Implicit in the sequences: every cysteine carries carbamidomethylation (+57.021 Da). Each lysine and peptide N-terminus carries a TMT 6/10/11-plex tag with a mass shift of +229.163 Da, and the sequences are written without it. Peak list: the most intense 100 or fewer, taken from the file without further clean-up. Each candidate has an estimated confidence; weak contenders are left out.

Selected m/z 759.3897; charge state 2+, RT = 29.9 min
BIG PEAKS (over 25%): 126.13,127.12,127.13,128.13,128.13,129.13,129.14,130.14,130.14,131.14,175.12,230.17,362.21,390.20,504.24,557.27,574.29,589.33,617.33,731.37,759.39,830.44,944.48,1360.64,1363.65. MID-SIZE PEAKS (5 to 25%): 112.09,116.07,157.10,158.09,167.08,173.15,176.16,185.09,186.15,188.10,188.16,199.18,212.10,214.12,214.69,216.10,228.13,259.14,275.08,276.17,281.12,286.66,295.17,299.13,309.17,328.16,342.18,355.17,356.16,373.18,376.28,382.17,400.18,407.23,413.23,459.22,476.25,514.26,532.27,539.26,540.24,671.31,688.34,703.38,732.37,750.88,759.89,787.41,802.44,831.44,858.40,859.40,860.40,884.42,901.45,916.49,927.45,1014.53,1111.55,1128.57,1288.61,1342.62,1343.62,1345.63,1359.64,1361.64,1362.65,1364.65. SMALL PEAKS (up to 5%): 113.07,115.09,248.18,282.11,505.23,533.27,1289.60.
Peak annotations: 175.12 (y1 +R), 276.17 (y2 +T), 574.29 (y5 +PSN), 688.34 (y6 +N), 787.41 (y7 +V), 901.45 (y8 +N), 1014.53 (y9 +I), 390.20 (b1 +C), 504.24 (b2 +N), 617.33 (b3 +I), 731.37 (b4 +N), 830.44 (b5 +V), 944.48 (b6 +N), 1128.57 (b8 +PS), 158.09 (y1-NH3), 259.14 (y2-NH3), 373.18 (y3-NH3), 557.27 (y5-NH3), 671.31 (y6-NH3), 884.42 (y8-NH3), 927.45 (b6-NH3), 1111.55 (b8-NH3), 362.21 (a1), 476.25 (a2), 589.33 (a3), 703.38 (a4), 802.44 (a5), 916.49 (a6), 750.88 (precursor-NH3 2+), 759.39 (precursor 2+), 157.10 (internal PS-CO), 167.08 (internal PS-H2O), 185.09 (internal PS), 188.10 (internal NT-CO), 212.10 (internal NP), 214.12 (internal NV), 216.10 (internal NT), 228.13 (internal NI), 281.12 (internal NPS-H2O), 299.13 (internal NPS), 328.16 (internal NVN), 342.18 (internal NIN), 400.18 (internal PSNT), 112.09 (immonium R-NH3), 230.17 (intact tag), 126.13 (reporter ion), 127.12 (reporter ion), 127.13 (reporter ion), 128.13 (reporter ion), 128.13 (reporter ion), 129.13 (reporter ion), 129.14 (reporter ion), 130.14 (reporter ion), 130.14 (reporter ion), 131.14 (reporter ion), 732.37 (b4 isotope), 759.89 (precursor 2+ isotope), 831.44 (b5 isotope)
Matches:
1) CNINVNPSNTR: very high
Calculated mass: 1516.7619 Da
Mass error: +1.9 ppm
Bonds covered: 9 of 10
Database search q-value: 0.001
Protein: Insulinase, putative (PF3D7_1118300, Q8III5)
Residues: 488-498
Organism: Plasmodium falciparum
Neutral mass: 1516.765 Da
Stretches of unproven order: P7-S8

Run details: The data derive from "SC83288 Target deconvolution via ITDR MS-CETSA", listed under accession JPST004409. The sample was obtained from Plasmodium falciparum. Target deconvolution of the antimalarial compound SC83288 in live Plasmodium falciparum using isothermal dose-response mass spectrometry cellular thermal shift assay (ITDR-MS-CETSA). Cells were treated with a 10-point drug concentration range plus DMSO, heated at one of four temperatures (37, 50, 55, 60 °C), and the dose series was multiplexed by TMT labelling and split into 20 high-pH fractions per temperature. Sample conditions: run type: fraction series; material: live cells; treatment: SC83288 dose series and vehicle (DMSO); thermal challenge temperature: 37 °C; TMT channels: 10-point SC83288 concentration range and DMSO; fraction: 8. The digest was prepared with trypsin. The instrument was Q Exactive, and the fragmentation method was HCD.